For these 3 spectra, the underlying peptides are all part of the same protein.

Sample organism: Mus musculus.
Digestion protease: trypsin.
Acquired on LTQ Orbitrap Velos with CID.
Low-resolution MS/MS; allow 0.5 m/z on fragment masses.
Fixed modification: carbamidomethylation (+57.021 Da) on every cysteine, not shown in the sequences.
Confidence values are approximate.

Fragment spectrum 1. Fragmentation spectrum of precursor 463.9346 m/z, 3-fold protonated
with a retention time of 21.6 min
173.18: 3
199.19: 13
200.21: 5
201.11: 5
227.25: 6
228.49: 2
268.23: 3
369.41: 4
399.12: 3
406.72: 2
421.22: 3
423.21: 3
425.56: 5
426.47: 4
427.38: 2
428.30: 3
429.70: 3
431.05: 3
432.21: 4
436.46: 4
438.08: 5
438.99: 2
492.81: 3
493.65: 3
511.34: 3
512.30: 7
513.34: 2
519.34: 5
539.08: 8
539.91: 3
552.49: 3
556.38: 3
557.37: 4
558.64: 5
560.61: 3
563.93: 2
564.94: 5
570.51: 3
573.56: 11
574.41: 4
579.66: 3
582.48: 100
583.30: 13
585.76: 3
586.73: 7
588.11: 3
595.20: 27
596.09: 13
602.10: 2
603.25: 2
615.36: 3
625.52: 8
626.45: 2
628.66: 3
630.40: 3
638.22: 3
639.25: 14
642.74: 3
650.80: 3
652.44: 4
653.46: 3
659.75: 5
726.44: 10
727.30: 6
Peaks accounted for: 199.19 (a2+), 227.25 (b2+), 573.56 (y10-H2O++), 582.48 (y10++), 625.52 (y6+), 626.45 (y6+ iso1), 639.25 (y11++), 652.44 (b5+)
Best match: LICQHIISGNVK[Label:13C(6)15N(2)]
Posterior probability: 0.99
Competing matches: none

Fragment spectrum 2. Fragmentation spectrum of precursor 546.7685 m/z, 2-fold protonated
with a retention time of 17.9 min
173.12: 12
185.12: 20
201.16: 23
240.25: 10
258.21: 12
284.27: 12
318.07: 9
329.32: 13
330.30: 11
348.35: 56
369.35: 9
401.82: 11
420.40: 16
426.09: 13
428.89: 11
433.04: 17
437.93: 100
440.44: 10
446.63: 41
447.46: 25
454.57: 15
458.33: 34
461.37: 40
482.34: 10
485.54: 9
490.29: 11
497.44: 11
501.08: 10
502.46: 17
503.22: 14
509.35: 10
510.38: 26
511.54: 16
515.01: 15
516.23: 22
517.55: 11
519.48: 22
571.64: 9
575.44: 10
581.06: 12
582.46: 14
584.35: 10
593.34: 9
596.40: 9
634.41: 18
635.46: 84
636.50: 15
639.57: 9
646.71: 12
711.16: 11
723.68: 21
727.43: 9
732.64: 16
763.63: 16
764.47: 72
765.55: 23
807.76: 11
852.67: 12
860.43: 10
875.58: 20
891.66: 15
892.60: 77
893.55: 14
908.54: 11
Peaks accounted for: 173.12 (a2+), 185.12 (y1+), 201.16 (b2+), 329.32 (b3+), 348.35 (y2+), 437.93 (y7-H2O++), 446.63 (y7++), 458.33 (b4+), 461.37 (y3+), 635.46 (y5+), 636.50 (y5+ iso1), 727.43 (b7-H2O+), 764.47 (y6+), 765.55 (y6+ iso1), 892.60 (y7+), 893.55 (y7+ iso1), 908.54 (b8+)
Best match: AEQESSLYR[Label:13C(6)15N(4)]
Posterior probability: 0.99
Competing matches: none

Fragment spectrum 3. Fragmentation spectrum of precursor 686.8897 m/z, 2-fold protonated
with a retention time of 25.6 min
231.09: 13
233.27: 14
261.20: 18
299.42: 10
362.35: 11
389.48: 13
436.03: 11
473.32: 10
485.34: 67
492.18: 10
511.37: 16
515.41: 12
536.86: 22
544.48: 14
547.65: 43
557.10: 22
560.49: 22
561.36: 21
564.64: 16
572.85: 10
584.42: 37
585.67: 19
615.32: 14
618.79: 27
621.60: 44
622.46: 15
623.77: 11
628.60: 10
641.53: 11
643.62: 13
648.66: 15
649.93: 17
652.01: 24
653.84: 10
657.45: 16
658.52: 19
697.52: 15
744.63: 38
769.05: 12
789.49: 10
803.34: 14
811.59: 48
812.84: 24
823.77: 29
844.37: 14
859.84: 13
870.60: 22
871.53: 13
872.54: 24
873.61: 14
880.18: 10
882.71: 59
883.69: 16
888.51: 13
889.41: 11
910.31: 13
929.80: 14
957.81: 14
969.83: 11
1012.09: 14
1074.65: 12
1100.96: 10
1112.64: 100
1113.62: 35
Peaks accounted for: 233.27 (a2+), 261.20 (b2+), 362.35 (b3+), 473.32 (b4-H2O+), 485.34 (y5+), 557.10 (y11++), 584.42 (y6+), 621.60 (y12-H2O++), 697.52 (y7+), 789.49 (b7+), 811.59 (y8+), 870.60 (b8-H2O+), 882.71 (y9+), 883.69 (y9+ iso1), 888.51 (b8+), 1074.65 (b10+), 1112.64 (y11+), 1113.62 (y11+ iso1)
Best match: IFTEANLVSVGSK[Label:13C(6)15N(2)]
Posterior probability: 0.99
Competing matches: none

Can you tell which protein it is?
Midasin (Mdn1, A2ANY6).